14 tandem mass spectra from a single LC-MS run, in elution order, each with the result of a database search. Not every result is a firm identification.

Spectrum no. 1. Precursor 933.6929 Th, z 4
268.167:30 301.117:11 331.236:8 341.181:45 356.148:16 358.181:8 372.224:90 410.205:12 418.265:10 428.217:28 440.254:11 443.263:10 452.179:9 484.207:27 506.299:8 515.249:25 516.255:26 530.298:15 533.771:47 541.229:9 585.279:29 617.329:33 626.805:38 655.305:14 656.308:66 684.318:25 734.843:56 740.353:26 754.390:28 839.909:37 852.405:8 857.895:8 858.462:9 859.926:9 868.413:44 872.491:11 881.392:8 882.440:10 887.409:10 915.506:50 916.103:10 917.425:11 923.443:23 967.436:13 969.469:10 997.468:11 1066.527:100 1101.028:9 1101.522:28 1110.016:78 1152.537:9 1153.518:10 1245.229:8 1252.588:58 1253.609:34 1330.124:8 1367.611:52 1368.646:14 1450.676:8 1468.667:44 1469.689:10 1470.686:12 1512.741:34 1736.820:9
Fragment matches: 372.224 = y3, 443.263 = y4, 530.298 = y5, 617.329 = y6, 754.390 = y7, 882.440 = y8, 969.469 = y9, 1066.527 = y10, 533.771 = y10^2, 1252.588 = y12, 626.805 = y12^2, 1367.611 = y13, 684.318 = y13^2, 1468.667 = y14, 734.843 = y14^2, 839.909 = y16^2, 868.413 = y17^2, 1110.016 = y21^2, 740.353 = y21^3, 1512.741 = b15, 1450.676 = y14-H2O, 923.443 = y18-H2O^2, 1101.028 = y21-H2O^2, 1101.522 = y21-NH3^2, 268.167 = b3-H2O, 1152.537 = b12-H2O, 1153.518 = b12-NH3, 301.117 = int. NGE, 341.181 = int. PDK, 356.148 = int. PEE, 428.217 = int. SPDK, 440.254 = int. PDKV, 484.207 = int. PEEQ, 541.229 = int. PEEQG
Rank 1: VSVNGEQNSASPDKVPEEQGPLTN(+0.98)GEPSQHSSAPQK isolated at M+1 (highly likely)
Calculated mass: 3729.7354 Da | Intensity explained: 70% | Measured neutral mass: 3730.742 Da (M+1 peak) | Residues whose order the peaks leave open: V1-V15, P16-Q19, P21-L22, G25-E26, P34-K36

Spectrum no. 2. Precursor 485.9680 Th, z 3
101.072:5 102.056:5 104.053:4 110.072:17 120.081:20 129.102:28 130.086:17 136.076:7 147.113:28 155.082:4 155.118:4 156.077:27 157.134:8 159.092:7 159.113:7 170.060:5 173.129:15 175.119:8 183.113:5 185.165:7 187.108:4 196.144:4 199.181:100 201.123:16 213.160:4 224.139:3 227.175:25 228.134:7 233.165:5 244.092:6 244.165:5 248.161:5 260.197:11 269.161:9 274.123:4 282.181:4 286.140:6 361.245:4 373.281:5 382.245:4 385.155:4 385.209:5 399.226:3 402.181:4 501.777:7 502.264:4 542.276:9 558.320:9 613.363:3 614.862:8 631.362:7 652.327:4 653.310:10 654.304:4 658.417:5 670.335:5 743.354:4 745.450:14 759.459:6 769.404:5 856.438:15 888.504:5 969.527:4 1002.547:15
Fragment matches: 147.113 = y1, 260.197 = y2, 373.281 = y3, 631.362 = y5, 759.459 = y6, 888.504 = y7, 1002.547 = y8, 501.777 = y8^2, 558.320 = y9^2, 614.862 = y10^2, 227.175 = b2, 129.102 = y1-H2O, 130.086 = y1-NH3, 199.181 = a2, 102.056 = imm(E)
Rank 1: LILINEKEELLK isolated at M+1 (highly likely)
Calculated mass: 1453.8756 Da | Intensity explained: 44% | Measured neutral mass: 1454.882 Da (M+1 peak) | Residues whose order the peaks leave open: none

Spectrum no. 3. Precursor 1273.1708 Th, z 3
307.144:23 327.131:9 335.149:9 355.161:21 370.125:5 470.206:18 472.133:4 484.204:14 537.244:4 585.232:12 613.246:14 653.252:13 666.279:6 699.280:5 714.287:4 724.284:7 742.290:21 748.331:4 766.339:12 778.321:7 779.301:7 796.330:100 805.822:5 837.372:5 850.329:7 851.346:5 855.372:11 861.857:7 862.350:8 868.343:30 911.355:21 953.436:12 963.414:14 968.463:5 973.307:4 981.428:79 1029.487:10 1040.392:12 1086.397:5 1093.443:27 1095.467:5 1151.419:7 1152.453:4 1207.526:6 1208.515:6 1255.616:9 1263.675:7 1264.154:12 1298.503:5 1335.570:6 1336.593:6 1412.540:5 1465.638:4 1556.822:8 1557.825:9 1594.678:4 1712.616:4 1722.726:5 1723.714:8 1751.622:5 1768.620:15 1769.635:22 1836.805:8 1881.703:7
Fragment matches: 335.149 = y2, 1093.443 = y9, 1029.487 = b10, 850.329 = y7-NH3
Rank 1: ETPSLGPYSPC(+57.02)VLC(+57.02)TC(+57.02)N(+0.98)GHSETC(+57.02)DPETGVC(+57.02)DC(+57.02)R isolated at M+1 (about even)
Measured neutral mass: 3816.491 Da (M+1 peak)

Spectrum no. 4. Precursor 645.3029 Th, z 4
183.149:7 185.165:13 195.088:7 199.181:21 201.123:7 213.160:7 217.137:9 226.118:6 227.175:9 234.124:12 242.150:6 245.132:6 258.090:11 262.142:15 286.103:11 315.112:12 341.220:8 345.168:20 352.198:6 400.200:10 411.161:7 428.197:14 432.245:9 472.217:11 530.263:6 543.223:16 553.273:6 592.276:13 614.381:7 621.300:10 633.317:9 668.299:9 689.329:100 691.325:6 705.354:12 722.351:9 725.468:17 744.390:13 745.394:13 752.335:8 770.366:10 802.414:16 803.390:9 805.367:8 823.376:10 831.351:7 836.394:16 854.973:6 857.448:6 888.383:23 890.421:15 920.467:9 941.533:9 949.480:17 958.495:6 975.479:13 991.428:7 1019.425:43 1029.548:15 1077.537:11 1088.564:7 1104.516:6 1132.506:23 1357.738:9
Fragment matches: 262.142 = y2, 805.367 = y6, 975.479 = y8, 1088.564 = y9, 770.366 = y13^2, 411.161 = b4, 621.300 = b6, 752.335 = b7, 823.376 = b8, 633.317 = y11-NH3^2
Rank 1: TDGHPIMAAGSPC(+57.02)GHIGLWDLEDK isolated at M+1 (highly likely)
Calculated mass: 2576.1788 Da | Intensity explained: 12% | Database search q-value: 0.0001 | Measured neutral mass: 2577.182 Da (M+1 peak) | Residues whose order the peaks leave open: T1-H4, P5-I6, A9-S11, P12-H15, G17-L18, W19-E22, D23-K24

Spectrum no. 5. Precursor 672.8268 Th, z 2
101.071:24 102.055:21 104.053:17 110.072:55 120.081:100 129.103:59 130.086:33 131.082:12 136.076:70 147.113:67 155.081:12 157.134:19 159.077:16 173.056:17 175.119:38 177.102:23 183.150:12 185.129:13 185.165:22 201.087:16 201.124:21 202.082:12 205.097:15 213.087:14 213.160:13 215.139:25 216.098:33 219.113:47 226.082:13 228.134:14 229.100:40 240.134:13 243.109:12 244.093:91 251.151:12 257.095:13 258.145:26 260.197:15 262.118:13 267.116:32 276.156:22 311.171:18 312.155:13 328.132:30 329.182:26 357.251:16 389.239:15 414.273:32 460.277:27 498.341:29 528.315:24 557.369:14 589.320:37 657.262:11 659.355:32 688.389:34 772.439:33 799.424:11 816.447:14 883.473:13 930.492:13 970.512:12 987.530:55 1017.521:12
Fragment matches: 147.113 = y1, 276.156 = y2, 389.239 = y3, 460.277 = y4, 589.320 = y5, 688.389 = y6, 816.447 = y7, 930.492 = y8, 1017.521 = y9, 257.095 = b2, 328.132 = b3, 657.262 = b6, 129.103 = y1-H2O, 130.086 = y1-NH3, 258.145 = y2-H2O, 799.424 = y7-NH3, 229.100 = a2, 101.071 = imm(Q), 102.055 = imm(E)
Rank 1: C(+39.99)IASNQVEALEK (more likely than not)
Measured neutral mass: 1343.639 Da

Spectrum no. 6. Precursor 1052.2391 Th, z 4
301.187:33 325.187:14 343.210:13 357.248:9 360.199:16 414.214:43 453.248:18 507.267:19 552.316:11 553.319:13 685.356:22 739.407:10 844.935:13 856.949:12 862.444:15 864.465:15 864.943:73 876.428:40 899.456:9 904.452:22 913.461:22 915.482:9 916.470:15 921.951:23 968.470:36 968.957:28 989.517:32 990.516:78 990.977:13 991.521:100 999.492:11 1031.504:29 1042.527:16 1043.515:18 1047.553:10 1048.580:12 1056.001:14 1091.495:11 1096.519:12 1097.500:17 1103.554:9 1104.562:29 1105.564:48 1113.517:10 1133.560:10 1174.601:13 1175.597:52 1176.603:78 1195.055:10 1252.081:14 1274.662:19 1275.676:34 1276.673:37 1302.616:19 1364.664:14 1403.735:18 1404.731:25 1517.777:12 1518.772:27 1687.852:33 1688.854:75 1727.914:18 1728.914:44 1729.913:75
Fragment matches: 685.356 = y11^2, 864.943 = y14^2, 921.951 = y15^2, 1056.001 = y17^2, 1113.517 = y18^2, 1195.055 = y19^2, 1252.081 = y20^2, 916.470 = b8, 507.267 = b9^2, 913.461 = y15-NH3^2
Rank 1: ILSAC(+57.02)EKNPTDAC(+57.02)QLNYDMHNPFDIC(+57.02)AASYRPIYR isolated at M+2 (highly likely)
Calculated mass: 4202.9071 Da | Intensity explained: 13% | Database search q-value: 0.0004 | Measured neutral mass: 4204.927 Da (M+2 peak) | Residues whose order the peaks leave open: I1-N8, T10-L15, M19-H20, P22-D24, I25-R35

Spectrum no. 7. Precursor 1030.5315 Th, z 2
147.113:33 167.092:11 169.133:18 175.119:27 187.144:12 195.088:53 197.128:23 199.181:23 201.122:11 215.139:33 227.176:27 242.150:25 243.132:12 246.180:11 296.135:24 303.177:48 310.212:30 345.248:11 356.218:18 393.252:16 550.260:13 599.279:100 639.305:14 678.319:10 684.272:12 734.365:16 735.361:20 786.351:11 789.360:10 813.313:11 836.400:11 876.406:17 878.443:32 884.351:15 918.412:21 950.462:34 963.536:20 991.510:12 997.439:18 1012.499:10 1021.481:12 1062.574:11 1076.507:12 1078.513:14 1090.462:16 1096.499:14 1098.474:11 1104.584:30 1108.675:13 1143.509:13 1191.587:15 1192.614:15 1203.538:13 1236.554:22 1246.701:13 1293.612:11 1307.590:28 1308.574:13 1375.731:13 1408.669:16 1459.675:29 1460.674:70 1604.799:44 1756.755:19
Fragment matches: 147.113 = y1, 246.180 = y2, 393.252 = y3, 963.536 = y9, 1062.574 = y10, 1246.701 = y12, 1375.731 = y13, 195.088 = b2, 296.135 = b3, 684.272 = b6, 813.313 = b7, 884.351 = b8, 997.439 = b9, 1096.499 = b10, 1078.513 = b10-H2O, 167.092 = a2, 1021.481 = p-NH3^2
Rank 1: GHTEC(+57.02)VEALVNQGASIFVK isolated at M+1 (highly likely)
Calculated mass: 2058.0204 Da | Intensity explained: 22% | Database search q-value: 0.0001 | Measured neutral mass: 2059.048 Da (M+1 peak) | Residues whose order the peaks leave open: G1-H2, E4-V6, N11-I16

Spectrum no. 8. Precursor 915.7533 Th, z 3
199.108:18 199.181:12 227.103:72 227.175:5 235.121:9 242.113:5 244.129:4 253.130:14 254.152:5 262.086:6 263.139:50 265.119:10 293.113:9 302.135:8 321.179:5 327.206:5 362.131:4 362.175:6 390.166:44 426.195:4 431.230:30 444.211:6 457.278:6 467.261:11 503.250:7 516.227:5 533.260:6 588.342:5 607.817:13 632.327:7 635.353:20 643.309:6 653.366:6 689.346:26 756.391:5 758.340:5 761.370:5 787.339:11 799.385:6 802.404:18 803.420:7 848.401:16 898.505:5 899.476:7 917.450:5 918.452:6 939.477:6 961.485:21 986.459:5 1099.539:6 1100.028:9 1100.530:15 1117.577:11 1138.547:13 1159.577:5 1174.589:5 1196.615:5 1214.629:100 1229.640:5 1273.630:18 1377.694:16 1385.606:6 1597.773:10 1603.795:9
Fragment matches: 321.179 = y3, 758.340 = y7, 986.459 = y9, 1099.539 = y10, 1597.773 = y14, 799.385 = y14^2, 293.113 = b2, 302.135 = y6-H2O^2, 362.131 = b3-H2O, 265.119 = a2
Rank 1: YESAYGTQFTPC(+57.02)QLLLDHANN(+0.98)SSK (about even); YESAYGTQFTPC(+57.02)QLLLDHAN(+0.98)NSSK (less likely)
Measured neutral mass: 2744.238 Da

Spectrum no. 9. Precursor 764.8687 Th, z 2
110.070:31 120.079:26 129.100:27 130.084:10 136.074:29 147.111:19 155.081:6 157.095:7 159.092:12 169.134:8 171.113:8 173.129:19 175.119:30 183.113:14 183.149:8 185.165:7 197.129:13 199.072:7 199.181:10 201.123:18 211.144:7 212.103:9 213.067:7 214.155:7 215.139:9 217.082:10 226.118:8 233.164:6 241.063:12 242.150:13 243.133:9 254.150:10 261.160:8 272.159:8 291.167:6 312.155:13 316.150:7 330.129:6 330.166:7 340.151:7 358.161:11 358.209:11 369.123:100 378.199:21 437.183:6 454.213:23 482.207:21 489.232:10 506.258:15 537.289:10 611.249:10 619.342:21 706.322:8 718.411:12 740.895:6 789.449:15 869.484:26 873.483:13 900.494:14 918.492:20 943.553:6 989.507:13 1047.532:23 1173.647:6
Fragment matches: 147.111 = y1, 291.167 = y3, 378.199 = y4, 506.258 = y5, 619.342 = y6, 718.411 = y7, 789.449 = y8, 918.492 = y9, 1047.532 = y10, 241.063 = b2, 369.123 = b3, 482.207 = b4, 611.249 = b5, 130.084 = y1-NH3, 489.232 = y5-NH3, 213.067 = a2, 454.213 = a4, 330.129 = int. EEA
Rank 1: C(+39.99)PQIEEAVIQSGSK (more likely than not)
Measured neutral mass: 1527.723 Da

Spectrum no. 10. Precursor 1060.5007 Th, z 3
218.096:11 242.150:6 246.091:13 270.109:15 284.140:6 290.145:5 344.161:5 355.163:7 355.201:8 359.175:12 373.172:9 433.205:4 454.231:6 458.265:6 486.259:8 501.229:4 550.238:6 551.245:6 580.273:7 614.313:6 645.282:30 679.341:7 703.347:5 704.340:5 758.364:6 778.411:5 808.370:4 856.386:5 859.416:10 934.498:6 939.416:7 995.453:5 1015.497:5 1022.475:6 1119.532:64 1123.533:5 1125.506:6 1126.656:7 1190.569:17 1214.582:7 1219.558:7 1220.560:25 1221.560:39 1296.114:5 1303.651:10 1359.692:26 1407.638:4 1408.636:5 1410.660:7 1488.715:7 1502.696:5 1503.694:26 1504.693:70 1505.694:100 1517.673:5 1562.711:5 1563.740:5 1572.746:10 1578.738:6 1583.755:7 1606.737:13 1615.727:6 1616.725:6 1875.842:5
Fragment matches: 290.145 = y2, 645.282 = y5, 758.364 = y6, 859.416 = y7, 1022.475 = y8, 1119.532 = y9, 1190.569 = y10, 1303.651 = y11, 1572.746 = y14, 1015.497 = y18^2, 1214.582 = y21^2, 1296.114 = y22^2, 1410.660 = y24^2, 246.091 = b2, 359.175 = b3, 1505.694 = b12, 1606.737 = b13, 1875.842 = b16, 1502.696 = b26^2, 218.096 = a2, 1578.738 = a13, 270.109 = int. PGD, 284.140 = int. WP, 433.205 = int. APYT, 454.231 = int. PGDIA
Rank 1: NMITQYWPDREATPGDIAPYTIPEEDR isolated at M+1 (almost certain)
Calculated mass: 3177.4713 Da | Intensity explained: 49% | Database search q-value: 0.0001 | Measured neutral mass: 3178.480 Da (M+1 peak) | Residues whose order the peaks leave open: N1-M2, T4-Q5, W7-D9, R10-A12, P14-D16, P23-E25

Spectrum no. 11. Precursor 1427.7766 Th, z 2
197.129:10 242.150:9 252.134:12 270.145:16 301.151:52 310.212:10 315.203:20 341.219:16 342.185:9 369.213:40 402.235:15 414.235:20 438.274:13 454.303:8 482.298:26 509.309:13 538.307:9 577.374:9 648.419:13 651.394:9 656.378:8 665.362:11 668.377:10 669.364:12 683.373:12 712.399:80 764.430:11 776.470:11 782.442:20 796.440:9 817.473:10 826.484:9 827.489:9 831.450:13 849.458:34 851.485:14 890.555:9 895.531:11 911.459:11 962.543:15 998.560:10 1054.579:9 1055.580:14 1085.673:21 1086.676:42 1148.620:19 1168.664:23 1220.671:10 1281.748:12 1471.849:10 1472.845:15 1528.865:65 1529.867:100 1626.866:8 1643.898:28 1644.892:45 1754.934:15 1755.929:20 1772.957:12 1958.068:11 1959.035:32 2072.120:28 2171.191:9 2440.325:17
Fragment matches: 315.203 = y3, 402.235 = y4, 712.399 = y7, 849.458 = y8, 962.543 = y9, 1148.620 = y10, 1471.849 = y13, 1528.865 = y14, 1643.898 = y15, 301.151 = b3, 414.235 = b4, 683.373 = b7, 782.442 = b8, 895.531 = b9, 831.450 = y8-H2O, 1626.866 = y15-NH3, 1754.934 = y16-NH3, 665.362 = b7-H2O, 764.430 = b8-H2O, 252.134 = int. PTA-H2O, 270.145 = int. PTA, 369.213 = int. PTAV, 482.298 = int. PTAVL, 668.377 = int. PTAVLW, 1472.845 = y13 isotope, 1529.867 = y14 isotope, 1644.892 = y15 isotope, 1755.929 = y16-NH3 isotope
Rank 1: TAQLPTAVLWQN(+0.98)GPLLWIHPNVSPAK isolated at M+2 (highly likely)
Calculated mass: 2851.5385 Da | Intensity explained: 61% | Measured neutral mass: 2853.539 Da (M+2 peak) | Residues whose order the peaks leave open: T1-Q3, P5-A7, W10-Q11, P14-L16, P20-V22, P24-K26

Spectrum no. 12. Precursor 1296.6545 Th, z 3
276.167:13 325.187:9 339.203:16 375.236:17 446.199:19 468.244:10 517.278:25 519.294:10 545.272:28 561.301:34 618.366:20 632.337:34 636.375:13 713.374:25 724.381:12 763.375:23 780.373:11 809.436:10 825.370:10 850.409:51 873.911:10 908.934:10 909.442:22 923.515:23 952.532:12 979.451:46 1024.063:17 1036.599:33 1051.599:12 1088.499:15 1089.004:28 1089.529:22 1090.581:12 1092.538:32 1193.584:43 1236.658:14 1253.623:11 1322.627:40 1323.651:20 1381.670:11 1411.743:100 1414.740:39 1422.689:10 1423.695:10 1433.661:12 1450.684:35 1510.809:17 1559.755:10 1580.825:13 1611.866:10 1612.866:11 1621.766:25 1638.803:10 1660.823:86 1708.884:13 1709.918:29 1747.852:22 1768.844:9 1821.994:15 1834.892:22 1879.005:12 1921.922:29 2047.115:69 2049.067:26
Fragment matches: 276.167 = y2, 375.236 = y3, 561.301 = y5, 632.337 = y6, 763.375 = y7, 850.409 = y8, 979.451 = y9, 1092.538 = y10, 1193.584 = y11, 1322.627 = y12, 1450.684 = y13, 1660.823 = y15, 1747.852 = y16, 1834.892 = y17, 1921.922 = y18, 952.532 = b8, 1051.599 = b9, 1580.825 = b15, 1708.884 = b17, 1433.661 = y13-NH3, 908.934 = y17-H2O^2, 909.442 = y17-NH3^2, 325.187 = int. LPN, 339.203 = int. PIQ, 468.244 = int. PIQE, 724.381 = int. PNLYHV
Rank 1: TLLPNLYHVGGASWAGASGLSSSPIQETLESMAGEVTR isolated at M+1 (almost certain)
Calculated mass: 3885.9207 Da | Intensity explained: 46% | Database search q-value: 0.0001 | Measured neutral mass: 3886.942 Da (M+1 peak) | Residues whose order the peaks leave open: T1-H8, G10-A15, G16-A17, S18-L20, P24-I25, G34-E35, T37-R38

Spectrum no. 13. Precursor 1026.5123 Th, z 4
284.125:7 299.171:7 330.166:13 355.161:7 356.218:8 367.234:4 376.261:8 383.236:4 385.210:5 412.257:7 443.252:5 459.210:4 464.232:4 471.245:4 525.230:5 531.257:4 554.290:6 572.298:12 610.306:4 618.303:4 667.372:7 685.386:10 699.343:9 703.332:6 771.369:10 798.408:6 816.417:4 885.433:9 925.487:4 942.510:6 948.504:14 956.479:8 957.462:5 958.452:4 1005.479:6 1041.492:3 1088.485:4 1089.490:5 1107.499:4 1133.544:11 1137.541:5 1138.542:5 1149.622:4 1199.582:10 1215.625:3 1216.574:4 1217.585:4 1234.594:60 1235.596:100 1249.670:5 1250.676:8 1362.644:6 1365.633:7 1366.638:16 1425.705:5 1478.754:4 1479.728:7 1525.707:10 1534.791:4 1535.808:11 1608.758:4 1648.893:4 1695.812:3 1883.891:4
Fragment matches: 383.236 = y3, 699.343 = y7, 798.408 = y8, 956.479 = y10, 1199.582 = y12, 1362.644 = y13, 1525.707 = y14, 1695.812 = y16, 1883.891 = y18, 1133.544 = y22^2, 299.171 = b3, 412.257 = b4, 942.510 = b9
Rank 1: QLGIPTANFPEQVVDNLPADVSTGIYYGWASVGSGDVHK isolated at M+1 (more likely than not)
Measured neutral mass: 4102.020 Da (M+1 peak)

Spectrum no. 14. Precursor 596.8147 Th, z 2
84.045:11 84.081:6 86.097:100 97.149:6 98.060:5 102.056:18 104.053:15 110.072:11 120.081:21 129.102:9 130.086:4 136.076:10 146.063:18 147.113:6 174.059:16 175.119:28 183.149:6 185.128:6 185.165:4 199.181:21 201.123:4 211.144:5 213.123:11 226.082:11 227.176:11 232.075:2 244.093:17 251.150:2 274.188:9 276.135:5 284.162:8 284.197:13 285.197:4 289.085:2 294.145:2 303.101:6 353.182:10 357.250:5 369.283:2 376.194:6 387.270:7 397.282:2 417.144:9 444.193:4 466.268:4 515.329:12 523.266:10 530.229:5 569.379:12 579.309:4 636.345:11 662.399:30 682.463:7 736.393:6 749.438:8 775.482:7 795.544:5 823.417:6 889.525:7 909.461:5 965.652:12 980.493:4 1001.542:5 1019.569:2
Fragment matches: 175.119 = y1, 376.194 = y4, 523.266 = y5, 636.345 = y6, 749.438 = y7, 909.461 = y8, 980.493 = y9, 213.123 = b2, 284.162 = b3, 444.193 = b4, 185.128 = a2, 86.097 = imm(L/I), 120.081 = imm(F)
Rank 1: (+27.99)-AIAC(+57.02)LLFGGSR (highly likely)
Calculated mass: 1191.6070 Da | Error: +6.6 ppm | Intensity explained: 35% | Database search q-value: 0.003 | Measured neutral mass: 1191.615 Da | Residues whose order the peaks leave open: A1-I2, G8-S10

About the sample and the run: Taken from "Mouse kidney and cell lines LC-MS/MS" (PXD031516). The sample under study is from Mus musculus. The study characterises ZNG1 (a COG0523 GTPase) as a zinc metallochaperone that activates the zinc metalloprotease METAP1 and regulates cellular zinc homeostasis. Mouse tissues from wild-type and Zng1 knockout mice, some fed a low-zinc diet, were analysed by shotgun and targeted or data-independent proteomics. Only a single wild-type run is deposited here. Tissue lysed, protein reduced/alkylated, digested (Trypsin/Lys-C on S-traps or LysN in urea), MCX/C18 cleanup; nanoLC C18 on Q Exactive Plus (top10 DDA) or EvoSep One with Orbitrap Fusion (DIA, 16 m/z windows). Conditions of this sample: genotype: wild type. Enzyme used for proteolysis: trypsin. For these spectra the fragmentation method was HCD.